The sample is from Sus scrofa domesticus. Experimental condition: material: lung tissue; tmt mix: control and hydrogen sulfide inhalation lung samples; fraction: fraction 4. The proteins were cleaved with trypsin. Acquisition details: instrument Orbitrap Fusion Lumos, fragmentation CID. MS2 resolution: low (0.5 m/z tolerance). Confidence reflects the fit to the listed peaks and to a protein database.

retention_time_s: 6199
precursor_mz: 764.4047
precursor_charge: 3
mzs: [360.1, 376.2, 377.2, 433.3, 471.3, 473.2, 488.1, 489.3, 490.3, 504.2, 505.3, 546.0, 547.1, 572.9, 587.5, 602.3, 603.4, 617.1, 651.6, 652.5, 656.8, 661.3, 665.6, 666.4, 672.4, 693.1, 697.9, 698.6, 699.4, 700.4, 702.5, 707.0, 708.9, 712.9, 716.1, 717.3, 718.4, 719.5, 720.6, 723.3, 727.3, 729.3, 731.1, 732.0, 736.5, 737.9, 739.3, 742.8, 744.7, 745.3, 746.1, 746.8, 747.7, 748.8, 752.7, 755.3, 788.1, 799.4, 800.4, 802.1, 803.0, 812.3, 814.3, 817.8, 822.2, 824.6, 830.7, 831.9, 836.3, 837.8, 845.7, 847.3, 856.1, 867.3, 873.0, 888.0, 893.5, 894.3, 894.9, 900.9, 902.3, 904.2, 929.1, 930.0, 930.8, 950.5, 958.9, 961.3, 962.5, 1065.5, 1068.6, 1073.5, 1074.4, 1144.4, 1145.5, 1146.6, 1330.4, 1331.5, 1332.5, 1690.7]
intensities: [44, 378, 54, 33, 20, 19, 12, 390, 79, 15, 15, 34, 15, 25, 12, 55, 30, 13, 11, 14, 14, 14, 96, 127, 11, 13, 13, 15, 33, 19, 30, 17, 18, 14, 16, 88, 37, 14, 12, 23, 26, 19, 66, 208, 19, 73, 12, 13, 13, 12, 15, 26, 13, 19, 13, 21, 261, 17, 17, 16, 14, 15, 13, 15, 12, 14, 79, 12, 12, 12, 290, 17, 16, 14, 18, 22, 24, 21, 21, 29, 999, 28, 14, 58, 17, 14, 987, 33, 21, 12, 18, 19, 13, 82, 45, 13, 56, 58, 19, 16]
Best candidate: (tmt)-QADADDIDAWMLDILK(tmt)
ID confidence: high
Modified residues: a TMT 6/10/11-plex tag on the N-terminus and a TMT 6/10/11-plex tag on K16 | Elemental formula: C96[13C]8H165N21[15N]2O32S | Calculated monoisotopic mass: 2290.1921 Da | Mass error: +0.1 ppm | Explained intensity: 68% | Bond coverage: 6 of 15 | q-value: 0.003 | Measured neutral mass: 2290.192 Da | Specificity: one end was not made by the enzyme
Peak assignments:
y1: 376.2
y1+i: 377.2
y2-H2O: 471.3
y2: 489.3
y2+i: 490.3
b9^2: 572.9
y3: 602.3
b10^2: 665.6
y4-H2O: 699.4
y4-H2O+i: 700.4
y4: 717.3
y4+i: 718.4
b12^2: 788.1
b13^2: 845.7
b14^2: 902.3
b15^2: 958.9
b9: 1144.4
b9+i: 1145.5
b10: 1330.4
b10+i: 1331.5